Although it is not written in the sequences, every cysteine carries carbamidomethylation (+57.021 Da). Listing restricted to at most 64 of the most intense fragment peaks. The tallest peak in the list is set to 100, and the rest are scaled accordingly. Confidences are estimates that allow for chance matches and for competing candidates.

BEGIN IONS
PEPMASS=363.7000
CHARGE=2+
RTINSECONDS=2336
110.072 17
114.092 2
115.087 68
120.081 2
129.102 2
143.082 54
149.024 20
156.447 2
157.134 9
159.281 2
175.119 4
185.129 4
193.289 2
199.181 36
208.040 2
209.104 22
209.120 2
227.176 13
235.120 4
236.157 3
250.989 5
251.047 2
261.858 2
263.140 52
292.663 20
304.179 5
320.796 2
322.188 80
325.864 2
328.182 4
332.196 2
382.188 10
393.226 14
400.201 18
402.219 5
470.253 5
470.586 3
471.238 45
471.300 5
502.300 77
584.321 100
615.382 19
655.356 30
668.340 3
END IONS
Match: AALAHPF, secure, 99%
Mods: none
Elemental formula: C35H51N9O8
Calculated mass: 725.3861 Da
Error: -0.8 ppm
Intensity explained: 71%
Backbone bonds with an ion: 5 of 6
From protein: Cyclin-dependent kinase 2 (CDK2, P24941)
Protein's organism: Homo sapiens
Measured neutral mass: 725.385 Da
Order not shown by the fragments: P6-F7
Annotated peaks:
y2 +PF: 263.140
y3 +H: 400.201
y4 +A: 471.238
y5 +L: 584.321
y5 2+: 292.663
y6 +A: 655.356
y6 2+: 328.182
b2 +AA: 143.082
y3-H2O: 382.188
a2: 115.087
internal AL-CO: 157.134
internal AL: 185.129
internal AH: 209.104
internal HP: 235.120
internal LAH: 322.188
internal ALAH: 393.226
immonium H: 110.072
immonium F: 120.081

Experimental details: Biological source: Homo sapiens. Fragmentation by HCD.